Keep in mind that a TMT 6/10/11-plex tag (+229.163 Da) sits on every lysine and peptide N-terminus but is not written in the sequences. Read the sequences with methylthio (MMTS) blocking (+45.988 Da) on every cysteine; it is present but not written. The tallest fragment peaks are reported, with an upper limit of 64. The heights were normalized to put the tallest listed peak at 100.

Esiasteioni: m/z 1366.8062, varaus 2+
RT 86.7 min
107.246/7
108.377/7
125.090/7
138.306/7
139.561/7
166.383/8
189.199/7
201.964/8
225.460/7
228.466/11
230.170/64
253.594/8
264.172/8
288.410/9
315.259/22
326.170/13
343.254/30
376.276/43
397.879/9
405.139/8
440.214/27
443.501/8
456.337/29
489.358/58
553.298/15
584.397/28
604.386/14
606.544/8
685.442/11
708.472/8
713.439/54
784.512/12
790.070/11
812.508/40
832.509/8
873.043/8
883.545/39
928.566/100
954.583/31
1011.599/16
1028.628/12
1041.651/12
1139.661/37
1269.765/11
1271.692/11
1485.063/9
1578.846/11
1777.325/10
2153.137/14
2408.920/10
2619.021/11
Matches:
1. ILQEVAAGQPIDNILPGGLDLK (confidence 0.99)
Chemical formula: C118[13C]8H212N28[15N]2O36 | Calculated mass: 2731.5890 Da | Precursor error: +3.3 ppm | Explained intensity: 72% | Backbone bonds with an ion: 14 of 21 | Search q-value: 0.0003 | From protein: Platelet-activating factor acetylhydrolase (PAFAH2, G1T3V9) | Precursor neutral mass: 2731.598 Da | Stretches of unproven order: P10-I14, P16-L19
What each peak is: tag ion 230.170 | a1 315.259 | internal-PID 326.170 | b1 343.254 | y1 376.276 | internal-PIDN 440.214 | b2 456.337 | y2 489.358 | internal-PIDNI 553.298 | b3 584.397 | y3 604.386 | a4 685.442 | b4 713.439 | a5 784.512 | b5 812.508 | b6 883.545 | y7 928.566 | b7 954.583 | b8 1011.599 | y8 1041.651 | b9 1139.661

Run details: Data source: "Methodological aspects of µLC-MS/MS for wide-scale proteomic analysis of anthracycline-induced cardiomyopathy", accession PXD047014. Sample species: Oryctolagus cuniculus. Recorded for this sample: strain: New Zealand White; material: left ventricular myocardium; tmt channels: daunorubicin-treated and saline control, 3 animals each. Digestion protease: trypsin. MS instrument: Q Exactive | fragmentation: HCD.